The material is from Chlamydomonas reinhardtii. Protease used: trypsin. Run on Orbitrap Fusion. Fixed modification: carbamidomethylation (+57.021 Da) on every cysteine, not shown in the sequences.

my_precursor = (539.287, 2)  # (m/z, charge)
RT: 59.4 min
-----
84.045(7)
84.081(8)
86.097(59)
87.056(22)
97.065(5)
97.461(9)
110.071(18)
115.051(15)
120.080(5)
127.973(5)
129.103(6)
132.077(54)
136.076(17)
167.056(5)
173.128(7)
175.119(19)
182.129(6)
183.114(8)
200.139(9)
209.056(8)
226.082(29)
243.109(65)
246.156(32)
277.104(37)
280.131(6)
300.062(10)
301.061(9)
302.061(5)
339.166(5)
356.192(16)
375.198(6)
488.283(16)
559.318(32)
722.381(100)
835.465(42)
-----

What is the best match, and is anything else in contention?
- NQIYAIEAR | almost certain, 99%

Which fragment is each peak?
84.05 E-H2O immonium; 86.10 L/I immonium; 87.06 a1+; 136.08 Y immonium; 175.12 y1+; 226.08 b2-NH3+; 243.11 b2+; 246.16 y2+; 339.17 b3-NH3+; 356.19 b3+; 375.20 y3+; 488.28 y4+; 559.32 y5+; 722.38 y6+; 835.47 y7+